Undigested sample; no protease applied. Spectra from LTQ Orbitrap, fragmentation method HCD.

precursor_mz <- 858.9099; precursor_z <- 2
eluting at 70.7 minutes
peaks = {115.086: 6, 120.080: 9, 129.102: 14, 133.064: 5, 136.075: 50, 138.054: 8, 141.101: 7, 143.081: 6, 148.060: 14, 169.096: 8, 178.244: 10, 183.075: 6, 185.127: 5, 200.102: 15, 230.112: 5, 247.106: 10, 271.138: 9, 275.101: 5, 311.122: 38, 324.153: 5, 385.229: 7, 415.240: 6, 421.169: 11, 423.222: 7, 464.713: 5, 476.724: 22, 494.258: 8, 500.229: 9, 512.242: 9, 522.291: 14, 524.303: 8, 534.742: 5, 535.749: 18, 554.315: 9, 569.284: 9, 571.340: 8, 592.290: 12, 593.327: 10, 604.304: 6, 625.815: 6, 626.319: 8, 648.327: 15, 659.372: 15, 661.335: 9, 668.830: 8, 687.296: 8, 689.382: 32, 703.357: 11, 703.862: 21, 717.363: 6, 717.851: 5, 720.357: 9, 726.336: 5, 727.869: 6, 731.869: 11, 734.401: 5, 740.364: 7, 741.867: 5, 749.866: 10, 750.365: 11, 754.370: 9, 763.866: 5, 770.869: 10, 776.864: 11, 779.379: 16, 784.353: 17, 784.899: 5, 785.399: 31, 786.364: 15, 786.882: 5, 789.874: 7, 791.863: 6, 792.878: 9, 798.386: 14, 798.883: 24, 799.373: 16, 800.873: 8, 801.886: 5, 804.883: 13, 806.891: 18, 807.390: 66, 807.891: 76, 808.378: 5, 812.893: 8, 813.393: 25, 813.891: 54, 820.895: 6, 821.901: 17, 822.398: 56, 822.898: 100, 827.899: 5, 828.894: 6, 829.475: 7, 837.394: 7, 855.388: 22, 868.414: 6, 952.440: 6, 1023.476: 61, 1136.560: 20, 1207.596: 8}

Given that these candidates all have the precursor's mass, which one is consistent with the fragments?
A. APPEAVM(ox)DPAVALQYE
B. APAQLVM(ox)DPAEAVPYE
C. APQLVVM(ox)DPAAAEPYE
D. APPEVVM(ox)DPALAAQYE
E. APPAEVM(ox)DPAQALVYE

Selected: D, APPEVVM(ox)DPALAAQYE. Looking at matched b and y ions, we get 3 for A, 3 for B, 3 for C, 11 for D and 3 for E.

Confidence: 99%
Peaks accounted for: 1023.476 b10+, 136.075 imm(Y), 311.122 y2+, 855.388 b8+, 1136.560 b11+, 148.060 y1+, 421.169 y3-H2O+, 593.327 b6+, 169.096 b2+, 1207.596 b12+, 494.258 b5+, 740.364 b7+, 141.101 a2+, 952.440 b9+